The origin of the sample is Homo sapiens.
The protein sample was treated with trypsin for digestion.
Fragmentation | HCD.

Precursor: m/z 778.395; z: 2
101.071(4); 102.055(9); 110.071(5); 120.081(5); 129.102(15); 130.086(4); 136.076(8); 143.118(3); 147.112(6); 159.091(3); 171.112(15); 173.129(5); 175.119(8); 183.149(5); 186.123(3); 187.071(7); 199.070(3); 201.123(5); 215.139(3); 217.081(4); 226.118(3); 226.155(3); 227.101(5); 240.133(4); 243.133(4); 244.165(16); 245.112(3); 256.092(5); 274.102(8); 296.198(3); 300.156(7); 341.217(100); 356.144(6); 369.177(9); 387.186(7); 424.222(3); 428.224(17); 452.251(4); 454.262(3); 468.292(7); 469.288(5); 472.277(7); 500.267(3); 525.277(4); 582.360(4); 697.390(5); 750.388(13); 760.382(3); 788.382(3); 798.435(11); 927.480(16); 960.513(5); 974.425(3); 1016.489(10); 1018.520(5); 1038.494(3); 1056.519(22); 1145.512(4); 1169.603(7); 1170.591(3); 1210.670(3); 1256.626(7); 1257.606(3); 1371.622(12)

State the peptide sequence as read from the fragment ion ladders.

The precursor at m/z 778.395, charge 2+, has a neutral mass of 1554.775 Da.

y ladder (C-terminus first), start = water + proton (19.018):
y1 147.112: +128.094 = K
y2 244.165: +97.053 = P
y3 341.217: +97.052 = P
y5 582.360: +241.143 = a gap that may be L/I + Q (this step gives no order)
y6 697.390: +115.030 = D
y7 798.435: +101.045 = T
y8 927.480: +129.045 = E
y9 1056.519: +129.039 = E
y10 1169.603: +113.084 = L/I
y11 1256.626: +87.023 = S
Gap from the last y ion to MH+: 299.16 = a gap that may be L/I + W (this step gives no order)

b series from the N-terminal end, starting value H+ (1.007):
b2 171.112: +170.105 = a gap that may be A + V, or G + L/I (this step gives no order)
b3 300.156: +129.044 = E
b4 387.186: +87.030 = S
b5 500.267: +113.081 = L/I
b? 974.425: +474.158 = a gap of unknown composition

Together the steps give <170.105>ESLEETD<241.143>PPK, with each open stretch written as its mass. Read L as L or I.

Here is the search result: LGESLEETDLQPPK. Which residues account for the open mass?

170.105 = LG (calculated 170.106)
241.143 = LQ (calculated 241.143)
Peptide mass: 1554.778 Da (calculated).

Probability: 0.99
Peak identities:
m/z 101.071: Imm-Q
m/z 102.055: Imm-E
m/z 129.102: y1-18
m/z 130.086: y1-17
m/z 143.118: a2
m/z 147.112: y1
m/z 171.112: b2
m/z 173.129: internal-SL-28
m/z 187.071: internal-GE
m/z 199.070: internal-ES-18
m/z 201.123: internal-SL
m/z 215.139: internal-LE-28
m/z 217.081: internal-ES
m/z 226.118: internal-QP
m/z 226.155: y2-18
m/z 243.133: internal-LE
m/z 244.165: y2
m/z 256.092: internal-GES-18
m/z 274.102: internal-GES
m/z 300.156: b3
m/z 341.217: y3
m/z 369.177: b4-18
m/z 387.186: b4
m/z 452.251: y4-17
m/z 472.277: a5
m/z 500.267: b5
m/z 582.360: y5
m/z 697.390: y6
m/z 798.435: y7
m/z 927.480: y8
m/z 974.425: b9
m/z 1056.519: y9
m/z 1169.603: y10
m/z 1256.626: y11